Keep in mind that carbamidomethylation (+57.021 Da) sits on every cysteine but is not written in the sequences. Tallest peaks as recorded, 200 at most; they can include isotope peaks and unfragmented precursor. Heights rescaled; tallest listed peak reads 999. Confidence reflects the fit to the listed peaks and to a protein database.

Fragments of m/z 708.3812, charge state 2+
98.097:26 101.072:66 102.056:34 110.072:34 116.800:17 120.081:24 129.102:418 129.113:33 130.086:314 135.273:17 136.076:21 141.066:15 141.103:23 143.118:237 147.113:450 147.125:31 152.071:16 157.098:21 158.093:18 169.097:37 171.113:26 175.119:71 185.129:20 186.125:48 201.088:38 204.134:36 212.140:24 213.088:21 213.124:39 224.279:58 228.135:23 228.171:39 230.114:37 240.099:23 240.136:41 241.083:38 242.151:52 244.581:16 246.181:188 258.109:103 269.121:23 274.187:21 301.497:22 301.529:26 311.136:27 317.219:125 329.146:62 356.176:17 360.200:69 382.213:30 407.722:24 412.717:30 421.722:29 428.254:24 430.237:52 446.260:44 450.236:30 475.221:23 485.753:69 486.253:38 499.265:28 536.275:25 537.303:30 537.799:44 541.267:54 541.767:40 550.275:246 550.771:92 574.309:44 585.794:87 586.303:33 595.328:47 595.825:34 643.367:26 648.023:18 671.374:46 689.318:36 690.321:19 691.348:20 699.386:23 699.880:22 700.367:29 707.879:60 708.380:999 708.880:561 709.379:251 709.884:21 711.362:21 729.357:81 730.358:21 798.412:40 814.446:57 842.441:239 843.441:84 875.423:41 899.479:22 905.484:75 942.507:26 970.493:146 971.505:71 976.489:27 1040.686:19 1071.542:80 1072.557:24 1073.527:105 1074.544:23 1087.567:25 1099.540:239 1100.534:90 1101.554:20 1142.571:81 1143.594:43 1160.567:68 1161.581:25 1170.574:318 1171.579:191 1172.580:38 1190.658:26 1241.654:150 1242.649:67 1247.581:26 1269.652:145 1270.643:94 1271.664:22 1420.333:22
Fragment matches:
- parent 2+, 708.380
- parent 2+ 13C, 708.880
- y1, 147.113
- y1-H2O, 129.102
- b11, 1170.574
- y1-NH3, 130.086
- parent 2+ 13C2, 709.379
- b10 2+, 550.275
- b10, 1099.540
- b8, 842.441
- internal AV-CO, 143.118
- b11 13C, 1171.579
- y2, 246.181
- a12, 1241.654
- b9, 970.493
- b12, 1269.652
- y3, 317.219
- internal QE, 258.109
- b11 2+, 585.794
- b8 13C, 843.441
- b7, 729.357
- a10, 1071.542
- b9 2+, 485.753
- a12 13C, 1242.649
- a2, 101.072
- internal QEA, 329.146
- a8, 814.446
- b10-H2O 2+, 541.267
- internal IQ, 242.151
- y4, 446.260
- b10-H2O 2+ 13C, 541.767
- y2-H2O, 228.171
- b9 2+ 13C, 486.253
- b11 13C2, 1172.580
- internal EA, 201.088
- internal QE-CO, 230.114
- imm E, 102.056
- y10-NH3 2+, 586.303
- imm R, 129.113
- y9 2+, 537.303
- b8-H2O 2+, 412.717
- b8 2+, 421.722
- b5, 499.265
- internal QEA-H2O, 311.136
- a9, 942.507
- internal AV, 171.113
- y4-H2O, 428.254
- internal QE-H2O, 240.099
- parent-H2O 2+, 699.386
- b3, 228.135
- y8-H2O, 899.479
- internal GV, 157.098
- b7 13C, 730.358
- parent 2+ 13C3, 709.884
- b7-H2O 2+, 356.176
Ranking:
- AGVDRETIQEAVK | 0.99
Modifications: none; Matched intensity: 73%; Cleavages seen: 9 of 12; Organism: Streptomyces peucetius; Neutral mass: 1414.748 Da; Order taken from the database: A1-V3, E6-T7

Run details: In terms of species, the sample is from Streptomyces peucetius subsp. caesius. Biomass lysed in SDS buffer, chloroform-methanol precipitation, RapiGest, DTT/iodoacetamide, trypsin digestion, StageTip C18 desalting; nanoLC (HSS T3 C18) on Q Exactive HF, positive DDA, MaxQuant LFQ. Cleaved with trypsin. The mass spectrometer used was Q Exactive HF, with HCD as the fragmentation method.